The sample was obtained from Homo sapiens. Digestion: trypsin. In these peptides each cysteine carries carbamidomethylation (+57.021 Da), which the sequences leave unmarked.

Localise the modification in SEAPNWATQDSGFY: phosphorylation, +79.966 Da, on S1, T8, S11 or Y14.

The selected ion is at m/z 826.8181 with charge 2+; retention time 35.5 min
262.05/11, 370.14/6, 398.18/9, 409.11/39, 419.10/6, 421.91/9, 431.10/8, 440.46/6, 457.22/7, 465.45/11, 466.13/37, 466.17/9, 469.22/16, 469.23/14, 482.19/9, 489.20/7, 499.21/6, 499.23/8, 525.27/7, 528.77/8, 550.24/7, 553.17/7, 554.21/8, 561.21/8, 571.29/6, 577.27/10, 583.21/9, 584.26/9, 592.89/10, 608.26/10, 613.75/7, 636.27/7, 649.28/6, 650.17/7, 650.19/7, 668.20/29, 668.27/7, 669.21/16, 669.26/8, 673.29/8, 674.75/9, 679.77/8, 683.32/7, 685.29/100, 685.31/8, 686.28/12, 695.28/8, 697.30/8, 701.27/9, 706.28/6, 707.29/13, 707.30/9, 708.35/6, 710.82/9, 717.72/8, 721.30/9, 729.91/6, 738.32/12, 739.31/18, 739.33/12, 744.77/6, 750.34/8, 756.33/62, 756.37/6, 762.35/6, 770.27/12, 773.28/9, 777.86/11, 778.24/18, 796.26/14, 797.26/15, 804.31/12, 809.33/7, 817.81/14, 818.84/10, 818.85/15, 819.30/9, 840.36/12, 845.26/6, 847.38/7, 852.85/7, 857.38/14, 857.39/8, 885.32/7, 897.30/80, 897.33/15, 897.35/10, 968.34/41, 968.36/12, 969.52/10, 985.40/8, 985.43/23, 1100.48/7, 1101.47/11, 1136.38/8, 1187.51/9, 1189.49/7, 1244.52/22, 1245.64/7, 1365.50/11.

Localized to Y14: SEAPNWATQDSGFY(ph). Modification at Y14 explains y2 at 409.11, y3 at 466.13 and b12 at 1244.52; modification at S11 does not. Putting the modification on Y14 matches y2 at 409.11, y3 at 466.13 and y5 at 668.20; putting it on T8 does not. The site that agrees with b6 at 685.29, b7 at 756.33 and y7 at 897.30 is Y14 and not S1.

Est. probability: 0.99
Fragment assignments: y1 (262.05), internal PNW (398.18), y2 (409.11), y3 (466.13), internal APNW (469.22), b5-NH3 (482.19), b5 (499.21), y4 (553.17), y5-H2O (650.19), y5 (668.20), b6-NH3 (668.27), b6 (685.29), b7-H2O (738.32), b7-NH3 (739.31), b7 (756.33), y6-H2O (778.24), y6 (796.26), parent-H2O^2 (817.81), b8-NH3 (840.36), b8 (857.38), y7 (897.30), y8 (968.34), b9 (985.43), b10 (1100.48), b11 (1187.51), b12 (1244.52), y11 (1365.50)